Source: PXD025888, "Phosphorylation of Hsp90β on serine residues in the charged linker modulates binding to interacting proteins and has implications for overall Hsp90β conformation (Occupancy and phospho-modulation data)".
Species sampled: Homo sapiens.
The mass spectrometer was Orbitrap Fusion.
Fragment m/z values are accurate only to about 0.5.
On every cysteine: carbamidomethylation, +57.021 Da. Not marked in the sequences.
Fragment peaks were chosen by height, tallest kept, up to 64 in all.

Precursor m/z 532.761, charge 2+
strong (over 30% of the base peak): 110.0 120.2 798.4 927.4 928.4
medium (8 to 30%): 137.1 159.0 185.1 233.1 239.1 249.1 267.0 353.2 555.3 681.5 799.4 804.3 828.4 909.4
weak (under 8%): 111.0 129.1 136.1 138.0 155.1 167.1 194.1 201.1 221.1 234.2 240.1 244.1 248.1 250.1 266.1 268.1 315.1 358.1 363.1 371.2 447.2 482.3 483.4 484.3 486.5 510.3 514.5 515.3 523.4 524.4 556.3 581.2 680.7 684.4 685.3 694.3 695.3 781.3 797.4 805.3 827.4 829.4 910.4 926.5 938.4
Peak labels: 159.0 is immonium W, 167.1 is y1-H2O, 185.1 is y1, 239.1 is a2, 249.1 is b2-H2O, 267.0 is b2, 353.2 is a3 or y2-H2O, 363.1 is b3-H2O, 371.2 is y2, 484.3 is y3, 510.3 is b4, 555.3 is y4, 556.3 is y4 isotope, 581.2 is b5, 684.4 is y5, 685.3 is y5 isotope, 694.3 is b6, 798.4 is y6, 799.4 is y6 isotope, 909.4 is y7-H2O, 927.4 is y7, 928.4 is y7 isotope
Assignment: HENEALWR(+10.01) (confidence 99%)
Modified residues: a heavy SILAC label on R8
Intensity explained: 46%
Taxon: Homo sapiens